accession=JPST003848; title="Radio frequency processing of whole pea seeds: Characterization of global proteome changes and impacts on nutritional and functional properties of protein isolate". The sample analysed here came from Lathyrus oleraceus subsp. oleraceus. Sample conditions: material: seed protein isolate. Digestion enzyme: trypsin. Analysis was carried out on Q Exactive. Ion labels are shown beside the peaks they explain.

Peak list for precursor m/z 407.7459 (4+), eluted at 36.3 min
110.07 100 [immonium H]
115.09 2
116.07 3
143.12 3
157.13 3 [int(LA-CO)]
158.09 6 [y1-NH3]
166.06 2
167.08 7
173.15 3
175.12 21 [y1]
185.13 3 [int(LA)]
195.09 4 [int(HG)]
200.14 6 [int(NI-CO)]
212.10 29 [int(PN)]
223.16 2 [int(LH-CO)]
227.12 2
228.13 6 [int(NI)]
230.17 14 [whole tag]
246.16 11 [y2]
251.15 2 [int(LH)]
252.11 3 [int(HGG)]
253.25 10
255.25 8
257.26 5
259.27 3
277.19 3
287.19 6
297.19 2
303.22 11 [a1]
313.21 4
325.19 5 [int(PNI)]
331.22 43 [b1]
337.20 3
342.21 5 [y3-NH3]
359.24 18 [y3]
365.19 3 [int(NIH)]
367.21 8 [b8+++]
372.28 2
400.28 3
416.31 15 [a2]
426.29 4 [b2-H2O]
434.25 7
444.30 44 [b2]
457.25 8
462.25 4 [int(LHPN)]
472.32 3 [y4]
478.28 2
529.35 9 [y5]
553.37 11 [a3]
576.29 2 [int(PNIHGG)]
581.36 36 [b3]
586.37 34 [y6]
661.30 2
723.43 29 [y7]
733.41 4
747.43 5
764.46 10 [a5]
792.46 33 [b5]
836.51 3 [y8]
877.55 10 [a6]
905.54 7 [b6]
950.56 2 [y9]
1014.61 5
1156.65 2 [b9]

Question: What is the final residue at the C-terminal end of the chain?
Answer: Arginine, i.e. R.

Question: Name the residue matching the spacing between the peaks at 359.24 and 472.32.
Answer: A gap of 113.08 fits leucine or isoleucine (L/I), residue mass 113.08.

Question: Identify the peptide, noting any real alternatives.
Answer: [TMT6plex]-TLHPNIHGGILAR (0.99)

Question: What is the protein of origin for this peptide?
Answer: MGS-like domain-containing protein (KIW84_056180, A0A9D5AKZ2, Pisum sativum), residues 142 to 154; the same sequence is also encoded elsewhere (other genes: 1).

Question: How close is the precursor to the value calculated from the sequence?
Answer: Against the calculated m/z of 407.7453, the error is +1.5 ppm.

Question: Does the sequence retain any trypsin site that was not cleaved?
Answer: No missed sites.

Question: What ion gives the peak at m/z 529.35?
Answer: Ion y5 is the peak at m/z 529.35: the last 5 residues (GILAR), charge 1+.